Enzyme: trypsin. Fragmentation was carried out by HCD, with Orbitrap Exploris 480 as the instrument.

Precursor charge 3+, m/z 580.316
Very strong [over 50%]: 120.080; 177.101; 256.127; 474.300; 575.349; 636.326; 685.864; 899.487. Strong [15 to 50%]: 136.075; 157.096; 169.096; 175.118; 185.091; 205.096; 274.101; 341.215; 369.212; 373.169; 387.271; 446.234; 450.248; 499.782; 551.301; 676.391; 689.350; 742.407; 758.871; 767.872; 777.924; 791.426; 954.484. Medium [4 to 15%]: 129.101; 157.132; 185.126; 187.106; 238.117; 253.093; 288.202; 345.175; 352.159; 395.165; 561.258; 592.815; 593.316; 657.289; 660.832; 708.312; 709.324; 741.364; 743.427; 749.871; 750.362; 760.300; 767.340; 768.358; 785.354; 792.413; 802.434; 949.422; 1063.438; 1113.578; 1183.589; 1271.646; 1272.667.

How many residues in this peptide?
Number of residues: 17.

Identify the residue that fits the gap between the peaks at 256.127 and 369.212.
They sit 113.085 apart, and that matches leucine or isoleucine (L/I) (residue mass 113.084).

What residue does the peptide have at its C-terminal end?
Arginine (R)

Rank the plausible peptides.
SPAIVSADVPLKDAAER (confidence 99%)

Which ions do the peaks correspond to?
y8: 899.487
b3: 256.127
y13²⁺: 685.864
y12²⁺: 636.326
b2: 185.091
a2: 157.096
y9²⁺: 499.782
y14²⁺: 742.407
y8²⁺: 450.248
internal VSAD: 373.169
y1: 175.118
y15²⁺: 777.924
b4: 369.212
a4: 341.215
y6: 689.350
y4: 446.234
internal SAD: 274.101
y16³⁺: 551.301
internal PA: 169.096
internal AI-CO: 157.132
b3-H2O: 238.117
internal AI: 185.126
y5: 561.258
b8: 741.364
y12: 1271.646
y11²⁺ M+1: 593.316
internal VS: 187.106
y7: 802.434
y11²⁺: 592.815
y6²⁺: 345.175
y10: 1113.578